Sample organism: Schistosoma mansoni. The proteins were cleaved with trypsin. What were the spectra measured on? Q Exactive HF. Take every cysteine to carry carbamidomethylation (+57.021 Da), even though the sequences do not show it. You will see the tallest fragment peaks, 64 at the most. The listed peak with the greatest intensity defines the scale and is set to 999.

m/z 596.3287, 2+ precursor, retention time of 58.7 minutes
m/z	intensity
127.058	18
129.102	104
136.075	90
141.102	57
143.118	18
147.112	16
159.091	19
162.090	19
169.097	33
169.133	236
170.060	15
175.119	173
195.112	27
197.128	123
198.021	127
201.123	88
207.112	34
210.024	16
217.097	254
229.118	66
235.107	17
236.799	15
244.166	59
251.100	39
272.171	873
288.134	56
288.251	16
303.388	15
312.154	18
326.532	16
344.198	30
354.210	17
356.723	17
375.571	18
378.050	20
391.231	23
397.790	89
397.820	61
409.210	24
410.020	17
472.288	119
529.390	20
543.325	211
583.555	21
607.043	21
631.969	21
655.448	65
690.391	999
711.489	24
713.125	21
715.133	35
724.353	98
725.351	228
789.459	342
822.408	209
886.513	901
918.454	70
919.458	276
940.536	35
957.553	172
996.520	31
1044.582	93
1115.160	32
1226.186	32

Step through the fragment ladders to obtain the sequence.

The neutral mass calculated from the precursor m/z 596.3287 and charge 2+ is 1190.643 Da.

y ladder (C-terminus first), start = water + proton (19.018):
y1 175.119: +156.101 = R
y? 472.288: +297.169 = an unresolved gap
y? 543.325: +71.037 = A
y? 690.391: +147.066 = F
y? 789.459: +99.068 = V
y? 886.513: +97.054 = P
y? 957.553: +71.040 = A
y? 1044.582: +87.029 = S
Going from the last y ion to the whole peptide (MH+): 147.07 = F

What the steps support is FSAPVFA<gap 297.169>R; they leave the rest open.

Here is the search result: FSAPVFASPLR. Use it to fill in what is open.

SPL weighs 297.169, for the gap of 297.169.
Its calculated mass is 1190.645 Da, and the precursor gives 1190.643.

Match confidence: very strong, 99%
Explained peaks:
141.10	internal AP-CO
169.10	internal AP
169.13	internal PV-CO
175.12	y1+
197.13	internal PV
207.11	a2+
217.10	b2-H2O+
235.11	b2+
288.13	b3-H2O+
344.20	internal PVF
472.29	y4+
543.33	y5+
690.39	y6+
789.46	y7+
886.51	y8+
957.55	y9+
1044.58	y10+